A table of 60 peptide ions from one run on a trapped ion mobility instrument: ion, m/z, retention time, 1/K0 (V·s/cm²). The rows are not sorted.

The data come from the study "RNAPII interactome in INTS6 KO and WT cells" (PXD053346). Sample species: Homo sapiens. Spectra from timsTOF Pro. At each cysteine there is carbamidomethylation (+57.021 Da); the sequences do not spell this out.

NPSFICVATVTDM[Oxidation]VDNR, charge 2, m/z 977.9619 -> 1/K0 1.194, RT 31.2 min
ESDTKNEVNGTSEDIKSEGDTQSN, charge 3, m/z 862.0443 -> 1/K0 0.917, RT 11.0 min
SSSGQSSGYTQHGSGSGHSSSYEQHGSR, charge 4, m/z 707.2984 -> 1/K0 0.889, RT 5.6 min
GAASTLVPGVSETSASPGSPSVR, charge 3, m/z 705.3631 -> 1/K0 0.948, RT 23.4 min
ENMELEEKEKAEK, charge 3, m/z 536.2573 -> 1/K0 0.784, RT 8.5 min
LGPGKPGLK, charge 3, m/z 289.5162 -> 1/K0 0.645, RT 9.6 min
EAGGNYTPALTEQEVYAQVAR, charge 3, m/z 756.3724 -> 1/K0 0.972, RT 30.2 min
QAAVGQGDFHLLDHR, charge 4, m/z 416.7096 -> 1/K0 0.717, RT 20.5 min
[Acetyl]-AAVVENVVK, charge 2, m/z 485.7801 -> 1/K0 0.836, RT 32.1 min
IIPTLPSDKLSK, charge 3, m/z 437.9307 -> 1/K0 0.777, RT 21.3 min
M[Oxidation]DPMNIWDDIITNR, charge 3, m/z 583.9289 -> 1/K0 0.796, RT 41.6 min
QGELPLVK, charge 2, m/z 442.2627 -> 1/K0 0.806, RT 20.2 min
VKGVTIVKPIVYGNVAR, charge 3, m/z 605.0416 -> 1/K0 0.874, RT 20.8 min
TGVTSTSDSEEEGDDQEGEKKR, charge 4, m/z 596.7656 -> 1/K0 0.823, RT 6.5 min
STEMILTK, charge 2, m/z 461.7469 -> 1/K0 0.776, RT 16.5 min
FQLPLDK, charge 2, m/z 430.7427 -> 1/K0 0.765, RT 26.3 min
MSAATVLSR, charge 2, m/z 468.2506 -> 1/K0 0.816, RT 17.7 min
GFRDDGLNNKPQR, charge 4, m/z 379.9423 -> 1/K0 0.708, RT 9.0 min
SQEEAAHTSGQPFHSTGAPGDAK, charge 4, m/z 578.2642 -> 1/K0 0.874, RT 9.8 min
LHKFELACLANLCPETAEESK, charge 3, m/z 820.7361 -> 1/K0 0.939, RT 29.6 min
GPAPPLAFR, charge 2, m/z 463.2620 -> 1/K0 0.791, RT 23.1 min
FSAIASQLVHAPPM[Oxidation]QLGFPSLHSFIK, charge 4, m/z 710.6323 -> 1/K0 0.965, RT 37.2 min
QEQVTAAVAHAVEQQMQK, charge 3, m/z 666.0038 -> 1/K0 0.951, RT 28.8 min
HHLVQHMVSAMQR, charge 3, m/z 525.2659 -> 1/K0 0.813, RT 12.6 min
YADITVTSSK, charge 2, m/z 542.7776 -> 1/K0 0.829, RT 14.5 min
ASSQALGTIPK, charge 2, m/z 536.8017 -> 1/K0 0.864, RT 15.7 min
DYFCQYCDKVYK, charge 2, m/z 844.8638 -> 1/K0 1.046, RT 21.0 min
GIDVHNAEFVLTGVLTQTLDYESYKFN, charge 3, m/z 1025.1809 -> 1/K0 1.181, RT 42.9 min
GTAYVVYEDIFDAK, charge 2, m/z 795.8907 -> 1/K0 1.041, RT 35.9 min
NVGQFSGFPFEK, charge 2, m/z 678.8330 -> 1/K0 0.948, RT 31.4 min
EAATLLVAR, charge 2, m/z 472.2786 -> 1/K0 0.782, RT 26.7 min
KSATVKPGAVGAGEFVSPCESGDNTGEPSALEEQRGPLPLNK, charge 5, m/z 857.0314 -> 1/K0 1.088, RT 24.4 min
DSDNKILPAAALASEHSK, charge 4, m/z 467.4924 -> 1/K0 0.813, RT 19.8 min
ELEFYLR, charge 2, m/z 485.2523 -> 1/K0 0.820, RT 29.3 min
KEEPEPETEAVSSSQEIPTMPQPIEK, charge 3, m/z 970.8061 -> 1/K0 1.039, RT 24.7 min
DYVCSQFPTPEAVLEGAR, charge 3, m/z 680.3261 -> 1/K0 0.918, RT 36.8 min
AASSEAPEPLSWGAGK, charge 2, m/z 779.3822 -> 1/K0 0.975, RT 23.9 min
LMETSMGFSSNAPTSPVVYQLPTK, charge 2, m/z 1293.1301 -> 1/K0 1.267, RT 33.3 min
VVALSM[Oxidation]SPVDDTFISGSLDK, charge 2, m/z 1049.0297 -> 1/K0 1.184, RT 33.4 min
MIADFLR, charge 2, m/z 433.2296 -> 1/K0 0.782, RT 30.3 min
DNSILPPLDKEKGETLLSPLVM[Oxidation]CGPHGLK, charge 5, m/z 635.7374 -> 1/K0 0.926, RT 32.9 min
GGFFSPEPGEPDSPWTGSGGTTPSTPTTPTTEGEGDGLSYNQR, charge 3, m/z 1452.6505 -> 1/K0 1.167, RT 33.4 min
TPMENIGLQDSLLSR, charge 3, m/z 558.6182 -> 1/K0 0.766, RT 31.5 min
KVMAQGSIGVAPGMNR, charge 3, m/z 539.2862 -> 1/K0 0.855, RT 16.4 min
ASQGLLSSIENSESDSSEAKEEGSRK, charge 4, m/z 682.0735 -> 1/K0 0.882, RT 20.5 min
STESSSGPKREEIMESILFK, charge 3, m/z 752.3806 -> 1/K0 0.891, RT 27.4 min
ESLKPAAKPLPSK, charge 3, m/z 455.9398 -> 1/K0 0.832, RT 9.2 min
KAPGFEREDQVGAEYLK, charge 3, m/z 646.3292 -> 1/K0 0.889, RT 18.3 min
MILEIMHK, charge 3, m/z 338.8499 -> 1/K0 0.693, RT 23.3 min
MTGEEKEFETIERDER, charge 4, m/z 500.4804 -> 1/K0 0.792, RT 18.7 min
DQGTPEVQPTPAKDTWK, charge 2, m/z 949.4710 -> 1/K0 1.091, RT 16.2 min
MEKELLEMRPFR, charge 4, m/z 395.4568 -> 1/K0 0.749, RT 24.0 min
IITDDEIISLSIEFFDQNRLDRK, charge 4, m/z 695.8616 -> 1/K0 0.929, RT 42.7 min
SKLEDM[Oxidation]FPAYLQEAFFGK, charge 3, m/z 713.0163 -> 1/K0 0.952, RT 41.3 min
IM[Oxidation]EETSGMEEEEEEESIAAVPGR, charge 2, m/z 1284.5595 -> 1/K0 1.218, RT 24.0 min
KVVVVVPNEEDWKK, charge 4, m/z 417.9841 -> 1/K0 0.749, RT 19.3 min
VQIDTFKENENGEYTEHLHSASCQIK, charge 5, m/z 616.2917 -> 1/K0 0.868, RT 19.0 min
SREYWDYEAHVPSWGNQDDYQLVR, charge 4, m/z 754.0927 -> 1/K0 0.886, RT 30.1 min
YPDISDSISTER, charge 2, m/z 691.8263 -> 1/K0 0.960, RT 21.5 min
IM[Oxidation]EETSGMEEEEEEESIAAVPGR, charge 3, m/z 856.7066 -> 1/K0 1.046, RT 24.4 min